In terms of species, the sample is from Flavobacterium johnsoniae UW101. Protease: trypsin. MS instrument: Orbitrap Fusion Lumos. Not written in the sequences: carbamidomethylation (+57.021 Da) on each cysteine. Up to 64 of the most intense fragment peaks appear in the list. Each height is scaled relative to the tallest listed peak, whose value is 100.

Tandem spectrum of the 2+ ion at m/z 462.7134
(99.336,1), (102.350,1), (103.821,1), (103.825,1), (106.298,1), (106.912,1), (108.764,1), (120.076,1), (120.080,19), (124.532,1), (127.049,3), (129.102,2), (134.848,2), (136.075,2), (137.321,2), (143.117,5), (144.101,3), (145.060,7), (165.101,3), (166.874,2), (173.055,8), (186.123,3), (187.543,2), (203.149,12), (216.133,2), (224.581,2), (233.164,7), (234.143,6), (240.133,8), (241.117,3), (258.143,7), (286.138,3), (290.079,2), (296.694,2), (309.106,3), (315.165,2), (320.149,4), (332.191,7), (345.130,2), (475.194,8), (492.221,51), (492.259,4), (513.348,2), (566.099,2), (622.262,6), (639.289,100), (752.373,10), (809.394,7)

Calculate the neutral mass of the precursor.
First m/z − 1.00728, then × 2: 923.412 Da.

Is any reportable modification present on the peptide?
Modified: yes (dimethylation on R7).

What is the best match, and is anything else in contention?
* DGLFCER[+28.0313] (90%)

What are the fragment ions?
120.080 [imm. F] | 145.060 [a2] | 173.055 [b2] | 186.123 [y1-NH3] | 203.149 [y1] | 258.143 [a3] | 286.138 [b3] | 290.079 [int. CE] | 315.165 [y2-NH3] | 320.149 [y4 2+] | 332.191 [y2] | 475.194 [y3-NH3] | 492.221 [y3] | 622.262 [y4-NH3] | 639.289 [y4] | 752.373 [y5] | 809.394 [y6]

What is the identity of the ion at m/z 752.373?
The ion y5 gives the peak at m/z 752.373; it corresponds to the last 5 residues (LFCER), charge 1+.